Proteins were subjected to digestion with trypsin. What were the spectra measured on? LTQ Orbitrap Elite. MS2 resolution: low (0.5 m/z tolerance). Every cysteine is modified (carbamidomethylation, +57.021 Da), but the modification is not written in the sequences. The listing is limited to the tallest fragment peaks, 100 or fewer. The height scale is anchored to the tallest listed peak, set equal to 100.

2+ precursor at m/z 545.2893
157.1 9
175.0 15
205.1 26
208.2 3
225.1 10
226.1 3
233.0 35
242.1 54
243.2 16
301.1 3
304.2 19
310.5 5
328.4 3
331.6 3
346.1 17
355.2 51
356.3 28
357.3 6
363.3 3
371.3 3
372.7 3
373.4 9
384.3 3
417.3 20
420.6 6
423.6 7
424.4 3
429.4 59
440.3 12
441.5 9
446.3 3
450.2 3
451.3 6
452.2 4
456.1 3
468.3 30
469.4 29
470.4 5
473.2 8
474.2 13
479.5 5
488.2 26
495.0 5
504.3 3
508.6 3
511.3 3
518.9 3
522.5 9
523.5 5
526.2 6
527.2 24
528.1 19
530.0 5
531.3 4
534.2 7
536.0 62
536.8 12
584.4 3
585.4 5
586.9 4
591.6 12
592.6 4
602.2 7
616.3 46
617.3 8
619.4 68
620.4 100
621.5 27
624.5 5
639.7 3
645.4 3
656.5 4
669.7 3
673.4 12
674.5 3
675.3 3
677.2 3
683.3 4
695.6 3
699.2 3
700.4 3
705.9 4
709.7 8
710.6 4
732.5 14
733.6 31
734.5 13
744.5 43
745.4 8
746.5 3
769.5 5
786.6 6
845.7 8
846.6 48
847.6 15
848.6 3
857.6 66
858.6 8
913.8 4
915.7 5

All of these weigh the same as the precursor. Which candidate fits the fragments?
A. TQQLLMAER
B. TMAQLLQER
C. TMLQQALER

Option C. Matched b and y ion counts: 9 for A, 8 for B and 17 for C.

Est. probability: 0.99
Identified fragments: 857.6 [y7]; 536.0 [parent-H2O++]; 429.4 [y7++]; 616.3 [y5]; 744.5 [y6]; 233.0 [b2]; 488.2 [y4]; 205.1 [a2]; 417.3 [y3]; 304.2 [y2]; 346.1 [b3]; 175.0 [y1]; 474.2 [b4]; 673.4 [b6]; 157.1 [y1-H2O]; 745.4 [y6 isotope]; 858.6 [y7 isotope]; 617.3 [y5 isotope]; 602.2 [b5]; 674.5 [b6 isotope]; 584.4 [b5-H2O]